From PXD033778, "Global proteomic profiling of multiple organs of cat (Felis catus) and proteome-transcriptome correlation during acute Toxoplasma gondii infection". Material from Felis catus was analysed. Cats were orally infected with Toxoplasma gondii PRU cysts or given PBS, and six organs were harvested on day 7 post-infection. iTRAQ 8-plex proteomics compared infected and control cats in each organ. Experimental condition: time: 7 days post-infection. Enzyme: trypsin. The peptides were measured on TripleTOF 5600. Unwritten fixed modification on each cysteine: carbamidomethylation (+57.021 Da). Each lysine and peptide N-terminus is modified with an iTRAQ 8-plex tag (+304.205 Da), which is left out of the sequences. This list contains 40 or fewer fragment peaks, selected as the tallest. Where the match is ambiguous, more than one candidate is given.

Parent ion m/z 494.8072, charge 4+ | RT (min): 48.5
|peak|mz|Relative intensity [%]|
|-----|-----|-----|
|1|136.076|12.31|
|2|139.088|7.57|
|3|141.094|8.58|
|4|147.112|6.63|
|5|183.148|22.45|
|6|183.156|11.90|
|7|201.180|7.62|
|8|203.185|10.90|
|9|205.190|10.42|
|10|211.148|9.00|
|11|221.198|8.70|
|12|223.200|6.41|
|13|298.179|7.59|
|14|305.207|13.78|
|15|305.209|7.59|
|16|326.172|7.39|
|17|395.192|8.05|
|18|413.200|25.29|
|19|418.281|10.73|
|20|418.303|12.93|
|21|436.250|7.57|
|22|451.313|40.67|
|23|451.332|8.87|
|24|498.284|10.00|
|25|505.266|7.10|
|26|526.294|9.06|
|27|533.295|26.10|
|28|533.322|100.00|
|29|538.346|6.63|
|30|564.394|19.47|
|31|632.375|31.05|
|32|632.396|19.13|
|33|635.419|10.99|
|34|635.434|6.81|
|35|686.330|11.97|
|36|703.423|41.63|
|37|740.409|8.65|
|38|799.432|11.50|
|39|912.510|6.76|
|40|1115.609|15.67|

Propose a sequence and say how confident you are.
LDVAPISDIIAIK
Confidence: 99%

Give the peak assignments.
305.209 → intact tag
413.200 → internal PISD
418.303 → b1
451.313 → y1
533.322 → b2
564.394 → y2
632.396 → b3
635.434 → y3
703.423 → b4
1115.609 → b8

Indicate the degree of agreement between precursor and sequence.
Calc. m/z 494.8117, error -9.2 ppm.

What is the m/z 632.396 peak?
The peak at m/z 632.396 belongs to b3, i.e. the first 3 residues (LDV), charge 1+.

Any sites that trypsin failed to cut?
Missed cleavages: none.